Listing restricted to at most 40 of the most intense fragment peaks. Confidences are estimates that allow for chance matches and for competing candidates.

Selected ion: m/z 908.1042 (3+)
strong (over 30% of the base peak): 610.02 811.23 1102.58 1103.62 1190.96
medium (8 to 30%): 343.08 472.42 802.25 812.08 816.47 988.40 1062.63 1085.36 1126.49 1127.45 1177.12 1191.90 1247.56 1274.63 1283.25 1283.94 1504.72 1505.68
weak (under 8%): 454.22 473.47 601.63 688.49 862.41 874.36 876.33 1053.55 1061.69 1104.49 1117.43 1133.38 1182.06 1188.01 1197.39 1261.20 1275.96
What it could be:
1) (+229.16)-TQGTAQNGDWTDRSLNFEEPAR (99%)
Modifications: a TMT 6/10/11-plex tag on the N-terminus
Chemical formula: C112[13C]4H177N34[15N]O41
Mass error: -1.4 ppm
Intensity explained: 68%
Protein: Uncharacterized protein (PECAL_5P24030, A0A8J2SX54)
Protein positions: 927-948
Taxon: Pelagomonas calceolata
Order not shown by the fragments: T1-T4, N7-D9, W10-D12, P20-A21
Matched peaks: y3+ (343.08); y4-H2O+ (454.22); y4+ (472.42); y4+ 13C (473.47); y10++ (610.02); b5+ (688.49); y13-H2O++ or y13-NH3++ (802.25); y13++ (811.23); b6+ (816.47); y7+ (862.41); b14++ (874.36); b16++ (988.40); y18++ (1053.55); b17++ (1061.69); y9+ (1062.63); b9+ (1102.58); b18++ (1126.49); b19++ (1190.96); b21++ (1274.63); b12+ (1504.72); b12+ 13C (1505.68)

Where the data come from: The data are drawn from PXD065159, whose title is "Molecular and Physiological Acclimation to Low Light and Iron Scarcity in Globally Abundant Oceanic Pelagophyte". The sample is from Pelagomonas calceolata. Recorded for this sample: strain: CCMP1756; material: cells; medium: Aquil synthetic seawater; mixed conditions: iron replete, deplete and resupply at high and low light, day and night, plus pooled reference; fraction: 3. Proteolysis: trypsin. The instrument was LTQ Orbitrap Velos, and the fragmentation method was CID. Fragment m/z values are accurate only to about 0.5.